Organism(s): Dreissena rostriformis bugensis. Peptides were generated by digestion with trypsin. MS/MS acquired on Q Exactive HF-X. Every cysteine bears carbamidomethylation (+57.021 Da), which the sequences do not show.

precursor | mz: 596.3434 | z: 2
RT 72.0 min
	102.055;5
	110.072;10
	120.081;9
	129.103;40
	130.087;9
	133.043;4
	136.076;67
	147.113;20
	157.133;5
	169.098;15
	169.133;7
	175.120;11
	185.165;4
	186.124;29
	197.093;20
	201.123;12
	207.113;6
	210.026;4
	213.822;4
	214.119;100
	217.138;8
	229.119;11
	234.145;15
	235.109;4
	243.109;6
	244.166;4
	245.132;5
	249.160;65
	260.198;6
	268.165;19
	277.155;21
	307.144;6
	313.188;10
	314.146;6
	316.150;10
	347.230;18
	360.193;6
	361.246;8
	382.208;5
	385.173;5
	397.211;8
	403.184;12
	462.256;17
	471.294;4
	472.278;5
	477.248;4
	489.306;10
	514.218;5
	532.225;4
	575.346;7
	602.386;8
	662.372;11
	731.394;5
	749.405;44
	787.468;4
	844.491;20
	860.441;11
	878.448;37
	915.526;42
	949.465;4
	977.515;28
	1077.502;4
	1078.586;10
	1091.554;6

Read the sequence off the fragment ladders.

The precursor, m/z 596.3434 with charge state 2+, has neutral mass 1190.672 Da.

With water plus a proton (19.018) as the starting point, the y ladder from the C-terminus reads:
y1 147.113: +128.095 = K
y2 260.198: +113.085 = L/I
y3 361.246: +101.048 = T
y4 489.306: +128.060 = Q
y5 602.386: +113.080 = L/I
y7 787.468: +185.082 = a gap, perhaps A + N, or G + Q
y8 844.491: +57.023 = G
y9 915.526: +71.035 = A
y10 1078.586: +163.060 = Y
Spacing between the final y ion and MH+: 113.09 = L/I

Putting the steps together: LYAG(185.082 Da)LQTLK. This is not a full sequence. Each L may be isoleucine.

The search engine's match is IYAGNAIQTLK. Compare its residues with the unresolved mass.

NA weighs 185.080, for the gap of 185.082.
The whole peptide comes to 1190.666 Da, against 1190.672 measured.

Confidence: 99%
Explained peaks: 129.103 -> y1-H2O+, 130.087 -> y1-NH3+, 136.076 -> imm. Y, 147.113 -> y1+, 243.109 -> int. AGN, 249.160 -> a2+, 260.198 -> y2+, 277.155 -> b2+, 313.188 -> int. AIQ, 314.146 -> int. AGNA, 361.246 -> y3+, 471.294 -> y4-H2O+, 472.278 -> y4-NH3+, 489.306 -> y4+, 602.386 -> y5+, 787.468 -> y7+, 844.491 -> y8+, 915.526 -> y9+, 1078.586 -> y10+